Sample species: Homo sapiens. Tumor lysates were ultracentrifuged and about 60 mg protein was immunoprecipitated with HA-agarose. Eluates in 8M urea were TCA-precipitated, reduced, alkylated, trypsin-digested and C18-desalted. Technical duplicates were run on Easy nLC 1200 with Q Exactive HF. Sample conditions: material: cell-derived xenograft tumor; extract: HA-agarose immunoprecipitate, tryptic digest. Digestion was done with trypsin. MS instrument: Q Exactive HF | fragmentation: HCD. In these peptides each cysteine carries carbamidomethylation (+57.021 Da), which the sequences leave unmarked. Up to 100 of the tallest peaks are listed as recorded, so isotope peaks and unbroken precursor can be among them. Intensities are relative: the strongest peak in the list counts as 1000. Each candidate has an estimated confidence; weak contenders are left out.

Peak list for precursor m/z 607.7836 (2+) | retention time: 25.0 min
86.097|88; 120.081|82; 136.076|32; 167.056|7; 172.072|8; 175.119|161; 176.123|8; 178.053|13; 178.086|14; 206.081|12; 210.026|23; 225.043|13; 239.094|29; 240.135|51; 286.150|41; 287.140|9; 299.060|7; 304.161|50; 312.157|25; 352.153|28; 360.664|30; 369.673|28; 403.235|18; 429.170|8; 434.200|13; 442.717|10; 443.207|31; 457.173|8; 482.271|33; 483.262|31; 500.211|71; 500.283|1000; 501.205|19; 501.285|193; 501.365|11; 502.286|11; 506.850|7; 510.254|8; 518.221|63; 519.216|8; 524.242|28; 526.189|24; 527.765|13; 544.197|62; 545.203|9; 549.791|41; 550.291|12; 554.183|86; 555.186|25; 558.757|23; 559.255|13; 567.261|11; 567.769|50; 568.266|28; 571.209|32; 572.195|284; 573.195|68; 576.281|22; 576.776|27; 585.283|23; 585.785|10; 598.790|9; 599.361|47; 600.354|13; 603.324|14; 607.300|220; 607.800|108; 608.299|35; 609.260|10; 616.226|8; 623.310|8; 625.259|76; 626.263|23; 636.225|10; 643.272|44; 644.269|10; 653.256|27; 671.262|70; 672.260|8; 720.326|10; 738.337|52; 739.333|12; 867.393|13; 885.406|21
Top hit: DTIFDVPVER, carrying an aluminium ion in place of three protons (+23.958 Da) at an undetermined site
Probability correct: 0.90
Matched peaks: y(1) (175.119), y(2) (304.161), y(3) (403.235), y(4) (500.283), y(6) (738.337), y(6)++ (369.673), y(7) (885.406), y(7)++ (443.207), b(5) (616.226), y(2)-H2O (286.150), y(4)-H2O (482.271), y(4)-NH3 (483.262), y(6)-H2O (720.326), y(6)-H2O++ (360.664), y(7)-H2O (867.393), y(7)-H2O++ (434.200), b(3)-H2O (312.157), imm L/I (86.097), imm F (120.081), y(1) isotope (176.123), y(4) isotope (501.285), y(4) 2nd isotope (502.286)